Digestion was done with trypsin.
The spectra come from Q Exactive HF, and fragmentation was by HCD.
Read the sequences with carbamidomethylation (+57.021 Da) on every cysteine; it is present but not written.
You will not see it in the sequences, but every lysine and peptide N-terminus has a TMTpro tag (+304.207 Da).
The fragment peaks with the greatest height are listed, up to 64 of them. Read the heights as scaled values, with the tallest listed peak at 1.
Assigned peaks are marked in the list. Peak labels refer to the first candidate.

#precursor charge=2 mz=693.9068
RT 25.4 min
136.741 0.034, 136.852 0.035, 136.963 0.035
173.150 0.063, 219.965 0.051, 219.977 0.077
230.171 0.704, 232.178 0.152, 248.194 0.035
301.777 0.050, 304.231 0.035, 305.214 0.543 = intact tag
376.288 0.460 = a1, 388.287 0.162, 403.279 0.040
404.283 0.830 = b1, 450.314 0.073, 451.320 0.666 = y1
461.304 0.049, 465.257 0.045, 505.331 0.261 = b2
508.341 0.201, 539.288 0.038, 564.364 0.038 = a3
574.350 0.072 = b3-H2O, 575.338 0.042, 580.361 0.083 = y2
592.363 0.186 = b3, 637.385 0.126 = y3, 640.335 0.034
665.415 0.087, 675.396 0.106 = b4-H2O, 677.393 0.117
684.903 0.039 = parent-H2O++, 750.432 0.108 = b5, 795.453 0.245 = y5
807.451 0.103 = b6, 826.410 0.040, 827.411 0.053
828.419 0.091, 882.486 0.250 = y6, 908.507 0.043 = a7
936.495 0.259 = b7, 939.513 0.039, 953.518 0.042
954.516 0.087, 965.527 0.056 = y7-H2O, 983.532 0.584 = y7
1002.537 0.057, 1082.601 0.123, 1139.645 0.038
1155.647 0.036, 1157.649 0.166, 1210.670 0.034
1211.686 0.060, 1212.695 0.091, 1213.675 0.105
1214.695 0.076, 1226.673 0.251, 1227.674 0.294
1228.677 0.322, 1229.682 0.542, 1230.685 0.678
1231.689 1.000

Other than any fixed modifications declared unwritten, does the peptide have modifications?
The answer is no.

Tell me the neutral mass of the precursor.
In daltons, 1385.799, from (m/z − 1.00728) × 2.

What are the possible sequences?
1) VTSTGGEK	secure